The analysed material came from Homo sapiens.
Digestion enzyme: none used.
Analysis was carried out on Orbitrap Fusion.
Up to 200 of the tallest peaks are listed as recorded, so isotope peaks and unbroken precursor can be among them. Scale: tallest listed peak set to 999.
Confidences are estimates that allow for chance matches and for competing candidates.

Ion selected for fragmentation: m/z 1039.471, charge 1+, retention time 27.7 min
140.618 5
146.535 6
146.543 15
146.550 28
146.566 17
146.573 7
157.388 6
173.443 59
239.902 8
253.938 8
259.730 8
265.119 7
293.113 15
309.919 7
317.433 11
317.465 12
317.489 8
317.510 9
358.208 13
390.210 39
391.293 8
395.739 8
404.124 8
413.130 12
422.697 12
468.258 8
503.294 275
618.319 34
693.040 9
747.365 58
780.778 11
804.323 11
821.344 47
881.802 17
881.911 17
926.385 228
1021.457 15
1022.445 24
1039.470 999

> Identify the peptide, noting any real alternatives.
- YEEDGARSI (prob. 98%)

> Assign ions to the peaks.
a2 265.119, b2 293.113, y5 503.294, y6 618.319, y7 747.365, b7-NH3 804.323, b7 821.344, parent-H2O 1021.457, parent-NH3 1022.445, parent 1039.470

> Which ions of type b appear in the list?
b2 and b7.

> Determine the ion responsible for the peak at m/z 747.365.
m/z 747.365, ion y7, the last 7 residues (EDGARSI), charge 1+.